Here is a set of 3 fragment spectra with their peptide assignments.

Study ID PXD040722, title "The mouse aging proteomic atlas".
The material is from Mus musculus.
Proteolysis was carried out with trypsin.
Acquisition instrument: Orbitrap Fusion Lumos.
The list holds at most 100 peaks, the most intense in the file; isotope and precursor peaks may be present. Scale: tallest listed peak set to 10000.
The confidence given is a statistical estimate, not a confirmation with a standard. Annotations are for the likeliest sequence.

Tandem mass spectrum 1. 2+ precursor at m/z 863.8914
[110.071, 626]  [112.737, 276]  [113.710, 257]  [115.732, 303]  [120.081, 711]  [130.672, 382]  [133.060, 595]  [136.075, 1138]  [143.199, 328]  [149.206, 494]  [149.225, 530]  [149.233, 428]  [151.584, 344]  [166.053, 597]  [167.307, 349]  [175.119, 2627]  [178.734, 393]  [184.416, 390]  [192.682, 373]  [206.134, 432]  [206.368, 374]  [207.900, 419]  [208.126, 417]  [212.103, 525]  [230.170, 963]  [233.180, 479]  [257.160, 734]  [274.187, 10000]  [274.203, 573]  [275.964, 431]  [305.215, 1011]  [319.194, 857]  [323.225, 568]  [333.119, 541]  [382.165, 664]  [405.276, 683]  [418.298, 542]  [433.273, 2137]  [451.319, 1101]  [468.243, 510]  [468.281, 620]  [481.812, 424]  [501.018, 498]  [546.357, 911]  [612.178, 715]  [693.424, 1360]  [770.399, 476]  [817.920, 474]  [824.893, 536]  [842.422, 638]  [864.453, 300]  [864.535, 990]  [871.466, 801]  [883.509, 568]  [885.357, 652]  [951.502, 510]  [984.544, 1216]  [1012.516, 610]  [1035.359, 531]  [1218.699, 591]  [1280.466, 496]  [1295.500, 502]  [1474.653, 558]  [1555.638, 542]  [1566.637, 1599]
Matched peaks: 120.081 imm F, 136.075 imm Y, 175.119 y_1, 257.160 y_2-NH3, 274.187 y_2, 305.215 cleaved tag, 405.276 a_2, 433.273 b_2, 546.357 b_3, 612.178 int. PSC[+45.9877]YD, 693.424 b_4, 842.422 b_5, 885.357 y_7
Top candidate: [+304.2071]-GAIFC[+45.9877]PSC[+45.9877]YDVR (prob. 90%)

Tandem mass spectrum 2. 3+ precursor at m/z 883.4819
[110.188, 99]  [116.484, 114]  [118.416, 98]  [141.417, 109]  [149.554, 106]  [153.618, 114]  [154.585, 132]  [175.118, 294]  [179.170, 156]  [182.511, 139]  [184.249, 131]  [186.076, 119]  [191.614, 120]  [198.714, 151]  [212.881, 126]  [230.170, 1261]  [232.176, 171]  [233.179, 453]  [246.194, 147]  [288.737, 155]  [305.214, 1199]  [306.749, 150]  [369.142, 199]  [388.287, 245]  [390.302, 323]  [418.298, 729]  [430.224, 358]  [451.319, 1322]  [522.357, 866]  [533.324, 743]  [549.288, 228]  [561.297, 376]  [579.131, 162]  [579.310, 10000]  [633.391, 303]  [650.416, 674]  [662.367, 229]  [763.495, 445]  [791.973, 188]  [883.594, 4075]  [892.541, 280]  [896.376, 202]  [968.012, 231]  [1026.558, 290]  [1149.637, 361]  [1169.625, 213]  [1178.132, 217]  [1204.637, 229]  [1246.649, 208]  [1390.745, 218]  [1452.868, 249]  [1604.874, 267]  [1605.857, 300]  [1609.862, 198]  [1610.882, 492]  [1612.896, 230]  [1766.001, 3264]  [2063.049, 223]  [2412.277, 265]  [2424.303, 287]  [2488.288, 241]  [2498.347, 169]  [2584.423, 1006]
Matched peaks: 305.214 cleaved tag, 390.302 a_1, 418.298 b_1, 451.319 y_1, 522.357 y_2, 533.324 b_2, 633.391 y_3-NH3, 650.416 y_3, 662.367 b_3, 763.495 y_4, 892.541 y_5, 1149.637 y_7
Top candidate: [TMTpro]-IDEM[Oxidation]EEK[TMTpro]EQELQAK[TMTpro] (prob. 99%)

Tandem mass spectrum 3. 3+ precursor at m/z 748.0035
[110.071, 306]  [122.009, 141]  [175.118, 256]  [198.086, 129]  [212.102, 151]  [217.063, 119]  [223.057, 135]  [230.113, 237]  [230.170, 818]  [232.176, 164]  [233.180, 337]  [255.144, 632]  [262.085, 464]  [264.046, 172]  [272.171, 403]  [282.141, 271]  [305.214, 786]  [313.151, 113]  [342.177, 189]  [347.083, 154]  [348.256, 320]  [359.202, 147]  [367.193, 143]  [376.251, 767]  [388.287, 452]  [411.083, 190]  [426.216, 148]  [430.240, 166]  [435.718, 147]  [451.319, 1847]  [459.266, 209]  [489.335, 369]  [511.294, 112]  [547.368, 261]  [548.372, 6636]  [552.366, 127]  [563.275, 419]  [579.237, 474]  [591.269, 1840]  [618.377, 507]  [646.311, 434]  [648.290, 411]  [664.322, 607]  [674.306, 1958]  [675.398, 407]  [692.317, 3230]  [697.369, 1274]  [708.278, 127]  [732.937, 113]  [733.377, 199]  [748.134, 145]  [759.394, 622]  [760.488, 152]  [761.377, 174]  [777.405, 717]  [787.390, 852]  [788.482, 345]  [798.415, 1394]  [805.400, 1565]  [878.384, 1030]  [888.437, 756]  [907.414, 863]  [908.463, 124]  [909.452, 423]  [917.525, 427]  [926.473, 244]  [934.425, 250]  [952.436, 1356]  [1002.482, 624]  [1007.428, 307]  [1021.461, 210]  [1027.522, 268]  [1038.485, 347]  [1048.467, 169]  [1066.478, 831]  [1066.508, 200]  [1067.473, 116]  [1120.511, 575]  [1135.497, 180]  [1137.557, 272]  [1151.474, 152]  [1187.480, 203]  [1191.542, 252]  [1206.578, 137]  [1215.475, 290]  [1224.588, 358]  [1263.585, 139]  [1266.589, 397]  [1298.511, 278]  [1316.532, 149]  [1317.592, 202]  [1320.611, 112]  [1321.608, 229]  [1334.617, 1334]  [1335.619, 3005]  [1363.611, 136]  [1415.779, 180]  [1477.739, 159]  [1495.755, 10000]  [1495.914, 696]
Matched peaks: 110.071 imm H, 212.102 int. TQ-H2O, 230.113 int. TQ, 262.085 int. M[+15.9949]N, 264.046 int. NC[+45.9877], 305.214 cleaved tag, 411.083 int. M[+15.9949]NC[+45.9877], 426.216 a_1, 451.319 y_1, 548.372 y_2, 563.275 a_2, 591.269 b_2, 664.322 a_3, 674.306 b_3-H2O, 692.317 b_3, 697.369 y_3, 777.405 a_4, 787.390 b_4-H2O, 798.415 y_4, 805.400 b_4, 888.437 b_5-CH4SO, 908.463 y_5-H2O, 909.452 y_5-NH3, 926.473 y_5, 934.425 b_5-H2O, 952.436 b_5, 1002.482 b_6-CH4SO, 1027.522 y_6, 1038.485 a_6, 1048.467 b_6-H2O, 1066.478 b_6, 1067.473 b_6 iso1, 1151.474 b_7-CH4SO, 1187.480 a_7, 1215.475 b_7, 1298.511 b_8-H2O, 1316.532 b_8
Top candidate: [+304.2071]-C[+45.9877]HTIM[+15.9949]NC[+45.9877]TQTC[+45.9877]PK[+304.2071] (prob. 90%)